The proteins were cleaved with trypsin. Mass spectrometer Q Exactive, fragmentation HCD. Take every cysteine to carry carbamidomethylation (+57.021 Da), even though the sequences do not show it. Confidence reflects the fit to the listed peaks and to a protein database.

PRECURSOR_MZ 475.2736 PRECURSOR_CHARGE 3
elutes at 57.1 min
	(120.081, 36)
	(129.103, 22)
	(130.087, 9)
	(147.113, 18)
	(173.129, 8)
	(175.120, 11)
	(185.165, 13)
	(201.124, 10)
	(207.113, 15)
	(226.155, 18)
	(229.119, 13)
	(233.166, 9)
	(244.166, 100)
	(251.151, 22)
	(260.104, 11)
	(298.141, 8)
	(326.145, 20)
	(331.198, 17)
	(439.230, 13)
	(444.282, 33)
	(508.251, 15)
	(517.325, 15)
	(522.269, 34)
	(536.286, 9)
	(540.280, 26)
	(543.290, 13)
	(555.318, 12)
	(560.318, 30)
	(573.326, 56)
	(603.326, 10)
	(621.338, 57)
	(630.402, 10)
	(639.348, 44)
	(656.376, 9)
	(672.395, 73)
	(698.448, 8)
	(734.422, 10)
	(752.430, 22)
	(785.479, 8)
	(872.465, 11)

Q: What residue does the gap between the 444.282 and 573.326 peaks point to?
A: Observed 129.044, residue mass 129.043, matched to glutamate (E).

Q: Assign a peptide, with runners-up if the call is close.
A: TSHITVIVESLPK (0.90)

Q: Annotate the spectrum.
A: [(129.10, "y1-H2O"), (130.09, "y1-NH3"), (147.11, "y1"), (173.13, "internal-TV-CO"), (201.12, "internal-TV"), (226.16, "y2-H2O"), (229.12, "internal-VE"), (244.17, "y2"), (251.15, "internal-HI"), (326.15, "b3"), (439.23, "b4"), (444.28, "y4"), (522.27, "b5-H2O"), (540.28, "b5"), (555.32, "y5-H2O"), (573.33, "y5"), (621.34, "b6-H2O"), (639.35, "b6"), (672.40, "y6"), (734.42, "b7-H2O"), (752.43, "b7"), (785.48, "y7")]

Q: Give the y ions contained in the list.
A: y1, y2, y4, y5, y6 and y7.

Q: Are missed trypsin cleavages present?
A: The peptide contains none.

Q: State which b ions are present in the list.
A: b3, b4, b5, b6 and b7.